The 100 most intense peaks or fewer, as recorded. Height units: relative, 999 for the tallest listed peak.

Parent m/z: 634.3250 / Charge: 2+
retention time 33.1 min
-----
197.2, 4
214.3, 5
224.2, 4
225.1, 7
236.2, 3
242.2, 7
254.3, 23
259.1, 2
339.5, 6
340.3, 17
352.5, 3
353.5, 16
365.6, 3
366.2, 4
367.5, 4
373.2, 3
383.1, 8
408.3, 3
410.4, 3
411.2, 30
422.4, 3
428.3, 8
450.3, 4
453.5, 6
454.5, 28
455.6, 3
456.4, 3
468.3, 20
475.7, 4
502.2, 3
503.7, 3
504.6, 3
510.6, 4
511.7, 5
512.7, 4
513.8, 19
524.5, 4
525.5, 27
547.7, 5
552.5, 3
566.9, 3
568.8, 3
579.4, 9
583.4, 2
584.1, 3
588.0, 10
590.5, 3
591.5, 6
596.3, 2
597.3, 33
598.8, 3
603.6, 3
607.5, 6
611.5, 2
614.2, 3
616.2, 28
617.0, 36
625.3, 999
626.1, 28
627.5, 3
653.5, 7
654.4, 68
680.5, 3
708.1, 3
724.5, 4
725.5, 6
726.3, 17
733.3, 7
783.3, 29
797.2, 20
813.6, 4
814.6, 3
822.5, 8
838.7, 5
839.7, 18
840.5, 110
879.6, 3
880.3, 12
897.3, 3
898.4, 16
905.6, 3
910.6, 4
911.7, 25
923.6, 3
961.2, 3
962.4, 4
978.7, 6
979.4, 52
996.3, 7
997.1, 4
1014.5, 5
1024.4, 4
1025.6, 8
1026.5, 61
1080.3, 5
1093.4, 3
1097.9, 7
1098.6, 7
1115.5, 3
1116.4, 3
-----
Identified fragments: 254.3 (y2); 411.2 (b4-NH3); 454.5 (y4); 455.6 (y4 M+1); 525.5 (y5); 597.3 (b6-NH3); 625.3 (precursor-H2O 2+); 654.4 (y6); 783.3 (y7); 840.5 (y8); 911.7 (y9); 1026.5 (y10)
Peptide: QLDAGEEATVTK(+6) [secure]
Molecular formula: C46[13C]6H88N14O22
Precursor mass error: -3.5 ppm
Intensity explained: 70%
Bonds covered: 8 of 11
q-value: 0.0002
Source protein: Prolyl 4-hydroxylase subunit alpha-2 (P4ha2, Q60716)
Position in protein: 197-208
Taxon: Mus musculus

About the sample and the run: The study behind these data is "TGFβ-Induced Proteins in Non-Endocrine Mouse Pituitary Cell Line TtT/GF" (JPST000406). Sample source (organism): Mus musculus. Digestion: trypsin. Tandem mass spectra were obtained on LTQ Orbitrap. The fragment scans are low resolution (about ±0.5 m/z).